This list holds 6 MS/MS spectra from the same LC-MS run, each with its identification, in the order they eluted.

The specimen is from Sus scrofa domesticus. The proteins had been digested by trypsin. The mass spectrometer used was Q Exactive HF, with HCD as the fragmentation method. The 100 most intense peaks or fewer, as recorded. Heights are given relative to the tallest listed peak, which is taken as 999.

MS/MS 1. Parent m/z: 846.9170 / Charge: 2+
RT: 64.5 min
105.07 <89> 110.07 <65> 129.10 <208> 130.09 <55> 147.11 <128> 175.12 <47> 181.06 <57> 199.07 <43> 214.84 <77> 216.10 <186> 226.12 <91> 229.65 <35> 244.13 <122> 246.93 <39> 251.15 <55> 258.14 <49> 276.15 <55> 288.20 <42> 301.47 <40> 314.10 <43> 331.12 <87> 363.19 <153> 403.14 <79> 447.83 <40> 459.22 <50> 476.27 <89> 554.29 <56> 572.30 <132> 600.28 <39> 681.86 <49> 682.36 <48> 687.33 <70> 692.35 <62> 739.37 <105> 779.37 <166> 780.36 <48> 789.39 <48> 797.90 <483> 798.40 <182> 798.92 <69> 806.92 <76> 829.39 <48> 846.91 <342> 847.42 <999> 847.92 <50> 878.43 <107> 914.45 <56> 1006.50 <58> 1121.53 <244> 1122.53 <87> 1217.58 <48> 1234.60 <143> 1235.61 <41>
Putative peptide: SQDKLDQVSSEISEK (0.99)
Peak assignments:
846.91: precursor^2
1121.53: y10
129.10: y1-H2O
216.10: b2
779.37: y7
363.19: y3
1234.60: y11
572.30: b5
147.11: y1
244.13: int DK
878.43: y8
739.37: y13^2
476.27: y4
331.12: b3
1122.53: y10 M+1
687.33: b6
692.35: y6
1006.50: y9
554.29: b5-H2O
914.45: b8
130.09: y1-NH3
276.15: y2
459.22: b4
681.86: y12^2
258.14: y2-H2O
1217.58: b11
682.36: y12^2 M+1
199.07: b2-NH3
314.10: b3-NH3
1235.61: y11 M+1
600.28: b11-H2O^2

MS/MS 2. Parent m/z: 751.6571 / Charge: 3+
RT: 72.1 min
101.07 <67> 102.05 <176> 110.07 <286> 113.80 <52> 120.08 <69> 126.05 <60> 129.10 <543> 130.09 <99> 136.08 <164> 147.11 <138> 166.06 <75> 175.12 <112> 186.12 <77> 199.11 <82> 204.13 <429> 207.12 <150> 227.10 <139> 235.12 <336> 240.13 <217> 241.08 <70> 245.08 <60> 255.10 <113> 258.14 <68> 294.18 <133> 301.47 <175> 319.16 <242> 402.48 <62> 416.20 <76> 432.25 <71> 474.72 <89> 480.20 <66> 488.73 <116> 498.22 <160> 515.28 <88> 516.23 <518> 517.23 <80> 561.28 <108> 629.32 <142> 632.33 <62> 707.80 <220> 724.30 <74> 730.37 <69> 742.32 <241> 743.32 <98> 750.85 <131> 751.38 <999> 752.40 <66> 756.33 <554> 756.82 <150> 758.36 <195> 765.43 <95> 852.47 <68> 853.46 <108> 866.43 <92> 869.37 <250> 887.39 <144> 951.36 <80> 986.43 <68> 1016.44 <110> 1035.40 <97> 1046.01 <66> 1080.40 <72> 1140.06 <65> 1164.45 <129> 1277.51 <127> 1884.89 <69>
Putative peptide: [Acetyl]-TEKDPEPHLEEDDDELDGK (0.99)
Peak assignments:
756.33: y13^2
129.10: y1-H2O
516.23: b4
204.13: y2
235.12: int PH
110.07: H immonium
869.37: y15^2
319.16: y3
742.32: b6
707.80: y12^2
240.13: int EK-H2O
102.05: E immonium
498.22: b4-H2O
207.12: int PH-CO
227.10: int PE
147.11: y1
1164.45: y10
1277.51: y11
488.73: b8^2
255.10: b2-H2O
561.28: y5
130.09: y1-NH3
743.32: b6 M+1
1035.40: y9
199.11: int PE-CO
517.23: b4 M+1
186.12: y2-H2O
724.30: b6-H2O
432.25: y4
258.14: int EK
480.20: b8-NH3^2
245.08: int ED

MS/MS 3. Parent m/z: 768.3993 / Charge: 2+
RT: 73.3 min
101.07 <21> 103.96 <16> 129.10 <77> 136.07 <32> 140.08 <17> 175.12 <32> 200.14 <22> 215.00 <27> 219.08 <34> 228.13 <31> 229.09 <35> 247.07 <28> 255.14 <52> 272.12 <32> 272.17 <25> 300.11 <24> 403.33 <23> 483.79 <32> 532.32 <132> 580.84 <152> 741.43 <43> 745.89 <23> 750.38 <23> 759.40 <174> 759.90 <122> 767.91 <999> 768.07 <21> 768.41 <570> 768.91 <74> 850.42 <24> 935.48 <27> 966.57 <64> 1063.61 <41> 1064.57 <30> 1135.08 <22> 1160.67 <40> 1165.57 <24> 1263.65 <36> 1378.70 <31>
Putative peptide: DMEPPPKPDVALAR (0.90)
Peak assignments:
759.40: precursor-H2O^2
580.84: y11^2
532.32: y10^2
759.90: precursor-H2O^2 M+1
966.57: y9
741.43: y7
1063.61: y10
1160.67: y11
219.08: a2
175.12: y1
483.79: y9^2
247.07: b2

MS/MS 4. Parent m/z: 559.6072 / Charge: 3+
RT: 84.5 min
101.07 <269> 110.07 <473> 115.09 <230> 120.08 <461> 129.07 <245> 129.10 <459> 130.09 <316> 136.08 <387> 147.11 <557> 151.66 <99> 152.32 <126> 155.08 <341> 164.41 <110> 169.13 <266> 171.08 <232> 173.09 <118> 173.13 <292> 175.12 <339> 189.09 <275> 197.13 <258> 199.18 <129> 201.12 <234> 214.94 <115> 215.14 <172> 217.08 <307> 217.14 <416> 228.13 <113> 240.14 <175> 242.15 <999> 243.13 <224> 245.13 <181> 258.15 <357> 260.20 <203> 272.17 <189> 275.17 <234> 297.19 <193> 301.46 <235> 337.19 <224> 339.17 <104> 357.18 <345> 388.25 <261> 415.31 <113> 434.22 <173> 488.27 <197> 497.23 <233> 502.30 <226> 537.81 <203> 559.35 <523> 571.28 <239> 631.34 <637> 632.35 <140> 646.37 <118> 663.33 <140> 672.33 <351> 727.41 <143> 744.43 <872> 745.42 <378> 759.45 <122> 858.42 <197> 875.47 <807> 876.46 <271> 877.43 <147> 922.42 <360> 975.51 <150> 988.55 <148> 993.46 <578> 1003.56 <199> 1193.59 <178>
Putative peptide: TDPGLSIASYTHVC[Carbamidomethyl]R (0.99)
Peak assignments:
993.46: y8
110.07: H immonium
136.08: Y immonium
922.42: y7
258.15: int GLS
672.33: y5
175.12: y1
217.08: b2
189.09: a2
571.28: b6
497.23: y8^2
1193.59: y10
240.14: int GLS-H2O
434.22: y3
Looks chimeric with: GALMLENLQK, 2+, precursor 558.81. Ions: b2 129.07, y1 147.11, b3 242.15, y2 275.17, y4 502.30, y5 631.34, y6 744.43, y7 875.47, y8 988.55

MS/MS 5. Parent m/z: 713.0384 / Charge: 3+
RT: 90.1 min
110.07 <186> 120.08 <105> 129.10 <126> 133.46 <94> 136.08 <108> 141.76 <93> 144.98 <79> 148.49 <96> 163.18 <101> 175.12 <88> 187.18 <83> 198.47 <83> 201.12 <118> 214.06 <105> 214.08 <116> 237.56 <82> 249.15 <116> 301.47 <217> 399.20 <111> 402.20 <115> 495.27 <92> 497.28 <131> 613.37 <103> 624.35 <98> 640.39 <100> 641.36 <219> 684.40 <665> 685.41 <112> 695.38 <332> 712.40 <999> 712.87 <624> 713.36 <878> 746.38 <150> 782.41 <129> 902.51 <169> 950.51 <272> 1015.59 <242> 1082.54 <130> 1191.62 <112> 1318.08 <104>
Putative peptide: QFIAAQSLSPGSPASPTPPAGR (0.90)
Peak assignments:
695.38: y7
950.51: y10
746.38: b7
497.28: y5
782.41: y8
249.15: y5^2
1191.62: y13
120.08: F immonium
175.12: y1

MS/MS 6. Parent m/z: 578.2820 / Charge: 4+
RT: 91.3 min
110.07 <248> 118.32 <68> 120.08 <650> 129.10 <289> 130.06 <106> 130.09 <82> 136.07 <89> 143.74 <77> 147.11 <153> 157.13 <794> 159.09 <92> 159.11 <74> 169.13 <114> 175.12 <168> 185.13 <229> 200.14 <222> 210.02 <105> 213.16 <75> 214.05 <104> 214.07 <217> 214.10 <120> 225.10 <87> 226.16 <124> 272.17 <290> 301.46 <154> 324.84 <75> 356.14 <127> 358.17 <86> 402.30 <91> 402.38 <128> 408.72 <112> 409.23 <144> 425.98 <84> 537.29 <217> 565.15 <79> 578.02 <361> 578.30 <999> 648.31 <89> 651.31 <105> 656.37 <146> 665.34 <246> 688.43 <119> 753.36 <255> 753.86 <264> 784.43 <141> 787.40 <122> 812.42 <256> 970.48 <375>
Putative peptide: AIEEGVSHMWTVSAFQQHPR (0.90)
Peak assignments:
157.13: a2
120.08: F immonium
970.48: y8
272.17: y2
812.42: y6
110.07: H immonium
665.34: y5
185.13: b2
537.29: y4
175.12: y1
409.23: y3
356.14: int SHM
159.09: W immonium
648.31: y5-NH3
225.10: int SH